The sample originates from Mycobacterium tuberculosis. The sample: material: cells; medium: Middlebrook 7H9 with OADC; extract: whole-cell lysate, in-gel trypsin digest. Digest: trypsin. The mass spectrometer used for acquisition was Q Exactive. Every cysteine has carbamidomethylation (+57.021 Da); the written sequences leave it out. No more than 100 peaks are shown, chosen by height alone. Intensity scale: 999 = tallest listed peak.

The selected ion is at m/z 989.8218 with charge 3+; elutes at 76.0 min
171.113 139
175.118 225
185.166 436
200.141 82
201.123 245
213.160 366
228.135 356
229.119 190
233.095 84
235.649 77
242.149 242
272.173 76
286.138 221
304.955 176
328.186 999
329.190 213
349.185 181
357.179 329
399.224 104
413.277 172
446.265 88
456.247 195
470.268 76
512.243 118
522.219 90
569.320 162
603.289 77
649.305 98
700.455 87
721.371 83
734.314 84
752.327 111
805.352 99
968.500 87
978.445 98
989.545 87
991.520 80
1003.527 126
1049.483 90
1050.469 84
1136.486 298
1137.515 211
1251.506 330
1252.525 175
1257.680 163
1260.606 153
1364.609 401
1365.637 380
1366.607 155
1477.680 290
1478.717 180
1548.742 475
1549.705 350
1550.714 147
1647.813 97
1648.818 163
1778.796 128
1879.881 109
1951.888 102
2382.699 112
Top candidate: LVDIGAVAADYTMVAILDSASNQHYSSR
Match confidence: 99%
Modifications: none
Chemical formula: C128H203N35O44S
Monoisotopic mass: 2966.4444 Da
Error: -0.3 ppm
Measured neutral mass: 2966.444 Da
Residues the ladder does not order: L1-V2, I4-A6, V7-Y11, T12-M13, S21-Q23
Peak identities:
y1: 175.118
y3: 349.185
y4: 512.243
y5: 649.305
y8: 978.445
y9: 1049.483
y10: 1136.486
y11: 1251.506
y12: 1364.609
y13: 1477.680
y14: 1548.742
y15: 1647.813
y17: 1879.881
b2: 213.160
b3: 328.186
b6: 569.320
a2: 185.166
int(IG): 171.113
int(DI-CO): 201.123
int(GAV): 228.135
int(DI): 229.119
int(TM): 233.095
int(IGA): 242.149
int(DIG): 286.138
b3 iso1: 329.190
y15 iso1: 1648.818